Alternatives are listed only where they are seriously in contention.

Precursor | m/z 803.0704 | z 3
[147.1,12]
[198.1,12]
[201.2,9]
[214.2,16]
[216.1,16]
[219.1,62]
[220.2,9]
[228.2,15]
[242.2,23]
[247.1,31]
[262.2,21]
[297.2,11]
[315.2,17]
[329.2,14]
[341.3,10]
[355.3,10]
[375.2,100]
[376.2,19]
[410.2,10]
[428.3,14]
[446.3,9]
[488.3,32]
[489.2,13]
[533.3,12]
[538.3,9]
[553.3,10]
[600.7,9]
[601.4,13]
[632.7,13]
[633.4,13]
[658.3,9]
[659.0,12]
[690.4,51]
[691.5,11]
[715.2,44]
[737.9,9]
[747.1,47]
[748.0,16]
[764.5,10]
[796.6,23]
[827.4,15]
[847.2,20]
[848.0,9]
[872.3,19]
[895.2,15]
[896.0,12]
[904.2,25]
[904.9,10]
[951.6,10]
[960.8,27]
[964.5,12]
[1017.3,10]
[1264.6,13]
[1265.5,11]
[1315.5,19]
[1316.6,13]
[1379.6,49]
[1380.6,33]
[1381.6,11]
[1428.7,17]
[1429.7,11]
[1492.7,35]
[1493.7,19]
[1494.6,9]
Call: FVQLINTVLN[Deamidated]GDQHFM[Oxidation]SALDK (prob. 95%)
Molecular formula: C107H167N27O34S
Error: +0.2 ppm
Intensity explained: 66%
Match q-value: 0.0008
Stretches of unproven order: F1-V2, Q3-L4, F15-M16, A18-L19
Peak assignments: 147.1 [y(1)]; 219.1 [a(2)]; 247.1 [b(2)]; 262.2 [y(2)]; 375.2 [y(3) or b(3)]; 428.3 [y(4)-H2O]; 446.3 [y(4)]; 488.3 [b(4)]; 489.2 [b(4) isotope]; 533.3 [y(5)]; 600.7 [b(11) 2+]; 601.4 [b(5)]; 632.7 [y(11) 2+]; 658.3 [b(12) 2+]; 690.4 [y(12) 2+]; 715.2 [b(6) or y(19)-H2O 3+]; 737.9 [y(13)-H2O 2+]; 747.1 [y(13) 2+]; 796.6 [y(14) 2+]; 827.4 [y(7)]; 847.2 [y(15) 2+]; 904.2 [y(16) 2+]; 951.6 [y(17)-H2O 2+]; 960.8 [y(17) 2+]; 964.5 [y(8)]; 1017.3 [y(18) 2+ or b(18) 2+]; 1264.6 [y(11)]; 1265.5 [y(11) isotope]; 1379.6 [y(12)]; 1380.6 [y(12) isotope]; 1492.7 [y(13)]; 1493.7 [y(13) isotope]

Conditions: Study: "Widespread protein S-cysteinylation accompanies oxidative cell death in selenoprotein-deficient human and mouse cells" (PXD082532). The study's record names Homo sapiens and Mus musculus. In situ TCA precipitation, lysis with NEM thiol blocking, acetone re-precipitation, in-gel trypsin digestion; C18 nanoLC 130-min gradient, Orbitrap Fusion Lumos with FAIMS (-40/-55/-70 V), DDA with HCD and ion-trap MS2. Sample details: extract: in-gel tryptic digest. The digestion used trypsin. Fragmentation was carried out by HCD, with Orbitrap Fusion Lumos as the instrument. The fragment scans are low resolution (about ±0.5 m/z).